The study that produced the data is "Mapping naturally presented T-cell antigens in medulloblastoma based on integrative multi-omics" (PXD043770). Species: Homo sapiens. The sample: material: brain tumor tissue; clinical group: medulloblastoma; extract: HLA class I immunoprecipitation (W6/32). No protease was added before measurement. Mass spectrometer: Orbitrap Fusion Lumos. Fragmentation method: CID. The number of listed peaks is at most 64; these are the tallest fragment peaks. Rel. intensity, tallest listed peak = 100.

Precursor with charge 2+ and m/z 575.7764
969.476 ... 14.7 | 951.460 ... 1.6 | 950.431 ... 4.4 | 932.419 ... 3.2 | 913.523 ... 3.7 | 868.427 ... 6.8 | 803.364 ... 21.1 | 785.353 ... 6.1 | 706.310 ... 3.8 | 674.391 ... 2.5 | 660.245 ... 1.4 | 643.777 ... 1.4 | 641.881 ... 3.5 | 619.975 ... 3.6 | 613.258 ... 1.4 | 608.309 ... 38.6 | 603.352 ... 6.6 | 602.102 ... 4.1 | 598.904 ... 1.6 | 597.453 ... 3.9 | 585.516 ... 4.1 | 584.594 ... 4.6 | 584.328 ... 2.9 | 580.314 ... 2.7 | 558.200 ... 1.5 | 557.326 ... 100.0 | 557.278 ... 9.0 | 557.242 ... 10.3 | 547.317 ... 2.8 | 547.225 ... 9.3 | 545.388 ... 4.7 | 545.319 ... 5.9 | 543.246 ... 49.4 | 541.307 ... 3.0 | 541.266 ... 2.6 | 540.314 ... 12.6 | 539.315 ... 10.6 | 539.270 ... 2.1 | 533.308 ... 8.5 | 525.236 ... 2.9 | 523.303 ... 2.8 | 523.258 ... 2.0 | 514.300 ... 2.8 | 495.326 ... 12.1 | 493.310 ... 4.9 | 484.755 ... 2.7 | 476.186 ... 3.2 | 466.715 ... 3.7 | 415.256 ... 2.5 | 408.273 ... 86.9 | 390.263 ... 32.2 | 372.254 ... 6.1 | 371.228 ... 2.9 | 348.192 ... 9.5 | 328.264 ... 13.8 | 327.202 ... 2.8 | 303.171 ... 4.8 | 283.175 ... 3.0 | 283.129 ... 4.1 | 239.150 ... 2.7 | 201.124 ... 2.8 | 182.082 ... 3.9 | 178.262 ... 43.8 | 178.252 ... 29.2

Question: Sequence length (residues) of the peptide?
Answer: Residue count: 9.

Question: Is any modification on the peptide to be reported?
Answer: None to report.

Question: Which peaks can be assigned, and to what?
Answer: y1 +Y (182.082) | y2 +T (283.129) | y4 +PY (543.246) | y5 +Y (706.310) | y6 +P (803.364) | y7 +F (950.431) | b2 +SL (201.124) | b3 +F (348.192) | b5 +PY (608.309) | b7 +PY (868.427) | b8 +T (969.476) | y4-H2O (525.236) | y6-H2O (785.353) | y7-H2O (932.419) | b8-H2O (951.460) | a5 (580.314)

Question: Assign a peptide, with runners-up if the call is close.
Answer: SLFPYPYTY
P(correct): 0.99
Other candidates: nothing close
Probably mixed in: VLYNIAFM[Oxidation]Y (2+), giving y3 (476.186) | y4 (547.225) | b5 (603.352) | b6 (674.391)